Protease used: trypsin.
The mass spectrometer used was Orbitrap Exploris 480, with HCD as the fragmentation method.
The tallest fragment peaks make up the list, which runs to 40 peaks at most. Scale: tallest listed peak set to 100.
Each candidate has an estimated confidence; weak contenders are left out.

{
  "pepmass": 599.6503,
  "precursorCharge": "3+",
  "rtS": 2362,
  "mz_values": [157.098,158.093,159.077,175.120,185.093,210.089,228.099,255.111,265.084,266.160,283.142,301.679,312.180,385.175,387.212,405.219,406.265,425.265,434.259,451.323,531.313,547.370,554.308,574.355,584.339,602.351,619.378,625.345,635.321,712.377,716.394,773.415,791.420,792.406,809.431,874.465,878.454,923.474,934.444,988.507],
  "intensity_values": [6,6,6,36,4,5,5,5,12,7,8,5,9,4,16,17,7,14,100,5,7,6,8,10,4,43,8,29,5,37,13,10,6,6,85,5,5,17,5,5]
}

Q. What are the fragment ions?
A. b1 = 434.259 | y7 = 809.431 | b3 = 602.351 | y6 = 712.377 | y1 = 175.120 | y5 = 625.345 | y8 = 923.474 | y7++ = 405.219 | y3 = 425.265 | b4 = 716.394 | b5 = 773.415 | a3 = 574.355 | y2 = 312.180 | y4 = 554.308 | int(PAN) = 283.142 | a1 = 406.265 | b2 = 531.313 | y7-NH3 = 792.406 | int(GT) = 159.077 | int(PS-CO) = 157.098 | y7-H2O = 791.420 | y1-NH3 = 158.093 | b6 = 874.465 | int(PSAELH) = 635.321 | b7 = 988.507 | int(PSAE) = 385.175 | int(PS) = 185.093 | b3-H2O = 584.339

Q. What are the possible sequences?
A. (tmtpro)-EPANGTNPSAELHR
Confidence in the match: very high, 99%

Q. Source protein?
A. Arf-GAP with GTPase, ANK repeat and PH domain-containing protein 3 (Agap3, Q8VHH5), residues 892 to 905.

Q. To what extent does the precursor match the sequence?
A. The m/z calculates to 599.6452, so the error is +8.5 ppm.

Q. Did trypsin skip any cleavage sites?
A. Count: 0.